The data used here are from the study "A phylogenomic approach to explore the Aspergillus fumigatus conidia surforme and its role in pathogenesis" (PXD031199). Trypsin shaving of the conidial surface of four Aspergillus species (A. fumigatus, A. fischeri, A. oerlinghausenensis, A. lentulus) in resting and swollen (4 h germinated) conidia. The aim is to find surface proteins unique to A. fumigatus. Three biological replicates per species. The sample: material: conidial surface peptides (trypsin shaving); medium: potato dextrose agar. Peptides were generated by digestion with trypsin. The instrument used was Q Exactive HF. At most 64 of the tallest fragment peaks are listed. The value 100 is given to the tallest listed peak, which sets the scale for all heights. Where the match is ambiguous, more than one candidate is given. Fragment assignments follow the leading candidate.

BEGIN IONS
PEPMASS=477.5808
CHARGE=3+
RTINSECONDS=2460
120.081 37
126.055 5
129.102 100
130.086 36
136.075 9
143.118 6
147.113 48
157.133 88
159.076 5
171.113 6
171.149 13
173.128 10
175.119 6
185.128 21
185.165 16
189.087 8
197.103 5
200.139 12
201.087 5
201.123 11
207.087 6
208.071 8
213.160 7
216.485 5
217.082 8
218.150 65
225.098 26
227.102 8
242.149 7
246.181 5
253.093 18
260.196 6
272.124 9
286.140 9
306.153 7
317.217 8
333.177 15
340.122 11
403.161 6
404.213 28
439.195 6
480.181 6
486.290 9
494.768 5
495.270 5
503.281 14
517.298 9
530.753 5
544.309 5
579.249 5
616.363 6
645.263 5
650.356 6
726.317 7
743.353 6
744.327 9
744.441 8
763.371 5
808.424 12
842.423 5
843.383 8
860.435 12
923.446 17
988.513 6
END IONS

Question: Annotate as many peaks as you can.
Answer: 147.113: y1, 218.150: y2, 333.177: y3, 404.213: y4, 503.281: y5, 650.356: y6, 808.424: y8, 923.446: y9, 530.753: y10^2, 185.128: b2, 129.102: y1-H2O, 130.086: y1-NH3, 200.139: y2-H2O, 201.123: y2-NH3, 763.371: b8-H2O, 157.133: a2, 143.118: VA-CO internal, 159.076: GT internal, 171.113: VA internal, 185.165: LV-CO internal, 197.103: SH-CO internal, 207.087: SH-H2O internal, 213.160: LV internal, 225.098: SH internal, 253.093: HD internal, 286.140: VAD internal, 340.122: SHD internal, 439.195: VSHD internal, 120.081: F immonium

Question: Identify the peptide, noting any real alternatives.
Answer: ALVSHDGTFVADAK
Est. probability: 99%
Next best: nothing close